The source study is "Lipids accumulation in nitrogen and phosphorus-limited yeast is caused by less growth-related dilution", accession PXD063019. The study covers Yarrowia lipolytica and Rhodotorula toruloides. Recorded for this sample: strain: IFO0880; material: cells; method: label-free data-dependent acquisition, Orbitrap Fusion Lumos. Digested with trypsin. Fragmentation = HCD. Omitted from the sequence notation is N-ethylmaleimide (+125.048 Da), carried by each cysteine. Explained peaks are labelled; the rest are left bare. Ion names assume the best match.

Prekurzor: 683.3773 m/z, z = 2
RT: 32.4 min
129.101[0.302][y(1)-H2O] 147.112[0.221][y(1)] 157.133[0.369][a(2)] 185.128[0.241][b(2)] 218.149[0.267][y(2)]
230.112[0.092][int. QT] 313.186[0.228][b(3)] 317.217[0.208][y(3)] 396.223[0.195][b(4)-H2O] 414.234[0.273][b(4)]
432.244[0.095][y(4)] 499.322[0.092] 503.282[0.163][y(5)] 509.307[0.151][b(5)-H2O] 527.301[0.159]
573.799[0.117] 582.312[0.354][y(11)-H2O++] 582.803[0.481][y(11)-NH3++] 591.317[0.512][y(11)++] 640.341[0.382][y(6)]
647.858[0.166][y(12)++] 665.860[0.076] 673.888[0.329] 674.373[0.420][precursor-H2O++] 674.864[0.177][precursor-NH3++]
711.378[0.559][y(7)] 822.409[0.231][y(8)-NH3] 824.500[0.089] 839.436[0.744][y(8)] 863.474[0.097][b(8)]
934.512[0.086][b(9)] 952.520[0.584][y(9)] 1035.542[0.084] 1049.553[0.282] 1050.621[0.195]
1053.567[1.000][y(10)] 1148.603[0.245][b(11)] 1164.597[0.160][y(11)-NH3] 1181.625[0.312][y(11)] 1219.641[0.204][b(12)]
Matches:
1. ALQTLQAHADVAK (99%)
Matched intensity: 87% | Precursor neutral mass: 1364.740 Da | Specificity: one end was not made by the enzyme | Order taken from the database: none